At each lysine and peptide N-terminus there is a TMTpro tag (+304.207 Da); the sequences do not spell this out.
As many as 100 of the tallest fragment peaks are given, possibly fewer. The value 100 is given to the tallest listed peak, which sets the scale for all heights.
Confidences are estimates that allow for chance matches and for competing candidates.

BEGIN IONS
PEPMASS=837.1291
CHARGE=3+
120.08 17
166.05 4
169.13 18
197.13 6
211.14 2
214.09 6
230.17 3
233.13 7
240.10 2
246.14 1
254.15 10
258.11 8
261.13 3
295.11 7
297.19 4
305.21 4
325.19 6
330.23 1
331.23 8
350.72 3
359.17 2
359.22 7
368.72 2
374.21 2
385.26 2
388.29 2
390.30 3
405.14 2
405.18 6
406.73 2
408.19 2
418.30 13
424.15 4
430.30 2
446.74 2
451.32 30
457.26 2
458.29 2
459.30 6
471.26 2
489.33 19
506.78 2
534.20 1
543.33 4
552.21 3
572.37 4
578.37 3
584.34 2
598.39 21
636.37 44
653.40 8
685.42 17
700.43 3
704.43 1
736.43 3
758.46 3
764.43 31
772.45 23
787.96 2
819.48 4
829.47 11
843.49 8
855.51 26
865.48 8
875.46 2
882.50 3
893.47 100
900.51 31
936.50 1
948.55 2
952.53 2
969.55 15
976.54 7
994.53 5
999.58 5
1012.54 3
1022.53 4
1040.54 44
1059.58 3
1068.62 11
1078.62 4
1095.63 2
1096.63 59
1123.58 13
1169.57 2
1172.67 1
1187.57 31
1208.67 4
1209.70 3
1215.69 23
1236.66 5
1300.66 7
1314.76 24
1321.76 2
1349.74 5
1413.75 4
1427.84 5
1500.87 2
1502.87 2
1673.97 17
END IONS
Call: LAM[Oxidation]QEFM[Oxidation]ILPVGASSFK (prob. 0.99)
Formula: C102[13C]14H187N21[15N]4O31S2
Share of listed intensity explained: 73%
Bond coverage: 16 of 16
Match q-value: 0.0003
Source protein: Beta-enolase (Eno3, P21550)
Residues: 163-179
Species: Mus musculus
Precursor neutral mass: 2508.365 Da
Ions assigned:
451.32 → y1
598.39 → y2
685.42 → y3
772.45 → y4
843.49 → y5
900.51 → y6
999.58 → y7
1096.63 → y8
418.30 → b1
489.33 → b2
636.37 → b3
764.43 → b4
893.47 → b5
1040.54 → b6
1187.57 → b7
1300.66 → b8
1413.75 → b9
882.50 → y6-H2O
1078.62 → y8-H2O
572.37 → b3-CH4SO
700.43 → b4-CH4SO
829.47 → b5-CH4SO
875.46 → b5-H2O
976.54 → b6-CH4SO
1022.53 → b6-H2O
1123.58 → b7-CH4SO
1169.57 → b7-H2O
1236.66 → b8-CH4SO
1349.74 → b9-CH4SO
390.30 → a1
736.43 → a4
865.48 → a5
1012.54 → a6
169.13 → int(PV-CO)
197.13 → int(PV)
211.14 → int(LP)
233.13 → int(M[Oxidation]I-CO)
240.10 → int(QE-H2O)
254.15 → int(PVG)
258.11 → int(QE)
261.13 → int(M[Oxidation]I)
295.11 → int(FM[Oxidation])
325.19 → int(PVGA)
374.21 → int(M[Oxidation]IL)
405.14 → int(M[Oxidation]QE)
405.18 → int(QEF)
408.19 → int(FM[Oxidation]I)
424.15 → int(EFM[Oxidation])
552.21 → int(M[Oxidation]QEF)
120.08 → immonium F
305.21 → whole tag

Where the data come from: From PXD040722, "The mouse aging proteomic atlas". Material from Mus musculus was analysed. The sample: strain: C57BL/6J; genotype: wild type; mixed in run: ages 6, 15, 24 and 30 months. Digestion of the proteins employed trypsin. Acquired on Orbitrap Fusion Lumos.